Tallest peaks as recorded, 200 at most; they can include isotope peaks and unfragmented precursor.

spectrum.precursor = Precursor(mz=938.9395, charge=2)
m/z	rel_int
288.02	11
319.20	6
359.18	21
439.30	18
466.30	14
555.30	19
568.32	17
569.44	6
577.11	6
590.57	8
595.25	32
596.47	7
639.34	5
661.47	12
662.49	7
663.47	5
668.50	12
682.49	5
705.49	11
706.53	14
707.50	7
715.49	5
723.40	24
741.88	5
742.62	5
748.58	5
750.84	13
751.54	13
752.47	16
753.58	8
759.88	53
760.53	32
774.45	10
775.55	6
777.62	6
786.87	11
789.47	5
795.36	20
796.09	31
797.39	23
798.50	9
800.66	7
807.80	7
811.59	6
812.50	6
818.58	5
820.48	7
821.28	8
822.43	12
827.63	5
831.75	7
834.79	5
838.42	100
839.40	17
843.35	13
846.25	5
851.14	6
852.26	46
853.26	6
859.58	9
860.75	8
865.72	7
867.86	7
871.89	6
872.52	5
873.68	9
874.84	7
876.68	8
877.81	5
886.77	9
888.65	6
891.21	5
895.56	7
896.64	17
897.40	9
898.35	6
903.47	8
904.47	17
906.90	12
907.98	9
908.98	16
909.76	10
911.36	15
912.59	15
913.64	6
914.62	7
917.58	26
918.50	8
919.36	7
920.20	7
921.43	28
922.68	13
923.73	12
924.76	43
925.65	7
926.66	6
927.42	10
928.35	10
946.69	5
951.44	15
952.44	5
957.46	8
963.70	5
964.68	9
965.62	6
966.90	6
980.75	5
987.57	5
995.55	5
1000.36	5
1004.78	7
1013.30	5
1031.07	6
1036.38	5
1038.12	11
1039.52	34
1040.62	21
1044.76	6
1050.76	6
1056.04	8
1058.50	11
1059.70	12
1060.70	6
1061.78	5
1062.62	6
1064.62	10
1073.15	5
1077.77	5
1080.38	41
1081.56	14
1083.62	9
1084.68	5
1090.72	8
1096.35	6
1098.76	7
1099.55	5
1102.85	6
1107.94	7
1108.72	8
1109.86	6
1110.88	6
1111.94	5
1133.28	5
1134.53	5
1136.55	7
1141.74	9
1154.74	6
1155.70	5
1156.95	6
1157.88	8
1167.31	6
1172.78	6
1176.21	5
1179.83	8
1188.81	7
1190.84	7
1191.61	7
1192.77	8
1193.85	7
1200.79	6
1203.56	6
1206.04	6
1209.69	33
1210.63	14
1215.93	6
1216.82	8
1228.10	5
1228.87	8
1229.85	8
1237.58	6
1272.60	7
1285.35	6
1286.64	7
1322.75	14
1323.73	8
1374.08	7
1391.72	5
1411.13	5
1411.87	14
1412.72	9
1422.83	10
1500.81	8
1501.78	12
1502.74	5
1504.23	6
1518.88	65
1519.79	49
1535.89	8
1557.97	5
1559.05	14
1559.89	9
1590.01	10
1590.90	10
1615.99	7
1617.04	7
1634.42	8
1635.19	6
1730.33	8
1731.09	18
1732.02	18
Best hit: [+43.0058]-MIAPVLEELDQEM[+15.9949]GDK
Probability correct: 0.85
Other possibilities: anything else (prob. 0.15)
Modifications: carbamylation on the N-terminus and oxidation on M13
Elemental formula: C78H129N19O30S2
Calculated monoisotopic mass: 1875.8594 Da
Precursor error: +2.7 ppm
Intensity explained: 34%
Bonds covered: 12 of 15
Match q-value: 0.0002
Observed mass: 1875.864 Da
Residues whose order the peaks leave open: P4-V5, G14-K16
Identified fragments:
| m/z | ion |
|---|---|
| 288.02 | b2 |
| 319.20 | y3 |
| 359.18 | b3 |
| 466.30 | y4 |
| 555.30 | b5 |
| 595.25 | y5 |
| 668.50 | b6 |
| 723.40 | y6 |
| 759.88 | y13^2 |
| 795.36 | y14^2 |
| 797.39 | b7 |
| 798.50 | b7 isotope |
| 821.28 | y7-NH3 |
| 838.42 | y7 |
| 839.40 | y7 isotope |
| 852.26 | y15^2 |
| 951.44 | y8 |
| 952.44 | y8 isotope |
| 1039.52 | b9 |
| 1040.62 | b9 isotope |
| 1080.38 | y9 |
| 1081.56 | y9 isotope |
| 1136.55 | b10-H2O |
| 1209.69 | y10 |
| 1210.63 | y10 isotope |
| 1322.75 | y11 |
| 1323.73 | y11 isotope |
| 1411.87 | b12 |
| 1412.72 | b12 isotope |
| 1518.88 | y13 |
| 1519.79 | y13 isotope |

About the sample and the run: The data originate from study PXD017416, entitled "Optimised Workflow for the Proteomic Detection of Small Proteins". Material from Bacillus subtilis subsp. subtilis str. 168 was analysed. Conditions of this sample: strain: 168 trp+; material: cells; extract: Lys-C digest; method: LTQ Orbitrap Elite, CID. These are CID spectra. Fragment masses are of low resolution, good to about 0.5 m/z.